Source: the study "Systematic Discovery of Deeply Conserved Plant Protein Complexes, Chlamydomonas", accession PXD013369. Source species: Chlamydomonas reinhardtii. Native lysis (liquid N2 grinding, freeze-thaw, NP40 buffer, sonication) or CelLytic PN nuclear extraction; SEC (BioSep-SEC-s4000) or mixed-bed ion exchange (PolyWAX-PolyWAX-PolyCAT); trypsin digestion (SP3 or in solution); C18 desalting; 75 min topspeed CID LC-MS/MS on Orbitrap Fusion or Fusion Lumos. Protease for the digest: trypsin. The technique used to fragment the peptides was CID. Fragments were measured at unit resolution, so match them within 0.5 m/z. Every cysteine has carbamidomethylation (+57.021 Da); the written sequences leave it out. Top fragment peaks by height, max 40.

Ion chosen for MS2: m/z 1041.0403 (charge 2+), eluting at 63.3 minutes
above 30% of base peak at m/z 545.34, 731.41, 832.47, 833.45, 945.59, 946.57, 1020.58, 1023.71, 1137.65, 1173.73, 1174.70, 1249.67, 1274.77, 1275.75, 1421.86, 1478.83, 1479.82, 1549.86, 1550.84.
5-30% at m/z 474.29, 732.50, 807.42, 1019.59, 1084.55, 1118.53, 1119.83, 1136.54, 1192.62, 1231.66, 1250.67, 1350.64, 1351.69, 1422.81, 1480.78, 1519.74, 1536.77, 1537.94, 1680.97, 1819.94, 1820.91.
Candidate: SELAMAGFTEVLTWALVSR [0.99]
Modifications: none; Calculated mass: 2080.0663 Da; Mass error: -0.1 ppm; Share of listed intensity explained: 88%; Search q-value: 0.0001; Protein match: phenylalanine--tRNA ligase (CHLRE_13g603900v5, A0A2K3D1B0); Protein positions: 415-433; Organism: Chlamydomonas reinhardtii; Observed mass: 2080.066 Da; Order not fixed by the main ion series: S1-A4, E10-V11, L16-V17, S18-R19
Marked peaks:
474.29 → y4
545.34 → y5
731.41 → y6
732.50 → y6 M+1
807.42 → b8
832.47 → y7
833.45 → y7 M+1
945.59 → y8
946.57 → y8 M+1
1019.59 → b10-H2O
1118.53 → b11-H2O
1136.54 → b11
1173.73 → y10
1174.70 → y10 M+1
1231.66 → b12-H2O
1249.67 → b12
1250.67 → b12 M+1
1274.77 → y11
1275.75 → y11 M+1
1350.64 → b13
1351.69 → b13 M+1
1421.86 → y12
1422.81 → y12 M+1
1478.83 → y13
1479.82 → y13 M+1
1519.74 → b14-NH3
1536.77 → b14
1537.94 → b14 M+1
1549.86 → y14
1550.84 → y14 M+1
1680.97 → y15
1819.94 → b17
1820.91 → b17 M+1